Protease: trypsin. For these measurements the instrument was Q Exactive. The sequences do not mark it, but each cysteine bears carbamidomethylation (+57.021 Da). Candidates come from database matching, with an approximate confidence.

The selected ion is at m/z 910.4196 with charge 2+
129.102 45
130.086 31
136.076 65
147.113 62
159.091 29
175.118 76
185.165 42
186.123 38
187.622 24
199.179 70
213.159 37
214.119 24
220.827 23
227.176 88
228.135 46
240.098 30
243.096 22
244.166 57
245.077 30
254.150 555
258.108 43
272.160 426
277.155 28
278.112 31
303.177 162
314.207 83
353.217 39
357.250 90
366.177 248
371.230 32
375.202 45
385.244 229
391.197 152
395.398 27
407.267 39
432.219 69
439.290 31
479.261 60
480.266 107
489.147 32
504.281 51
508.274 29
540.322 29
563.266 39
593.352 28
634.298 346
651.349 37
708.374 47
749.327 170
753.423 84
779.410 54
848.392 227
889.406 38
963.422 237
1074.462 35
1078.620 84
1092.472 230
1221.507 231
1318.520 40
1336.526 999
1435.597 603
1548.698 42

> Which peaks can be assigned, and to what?
  175.12 y1
  303.18 y2
  432.22 y3
  563.27 y4
  634.30 y5
  749.33 y6
  848.39 y7
  963.42 y8
  1092.47 y9
  1221.51 y10
  1336.53 y11
  1435.60 y12
  1548.70 y13
  272.16 b3
  385.24 b4
  1074.46 y9-H2O
  1318.52 y11-H2O
  254.15 b3-H2O
  244.17 a3
  357.25 a4
  185.17 internal-LV-CO
  199.18 internal-LL-CO
  213.16 internal-LV
  227.18 internal-LL
  240.10 internal-EQ-H2O
  245.08 internal-DE
  258.11 internal-EQ
  314.21 internal-SLL
  489.15 internal-DEED

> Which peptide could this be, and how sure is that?
- ASLLVDEEDVDAMEQR | 0.99

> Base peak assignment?
m/z 1336.526 represents y11, namely the last 11 residues (DEEDVDAMEQR), charge 1+.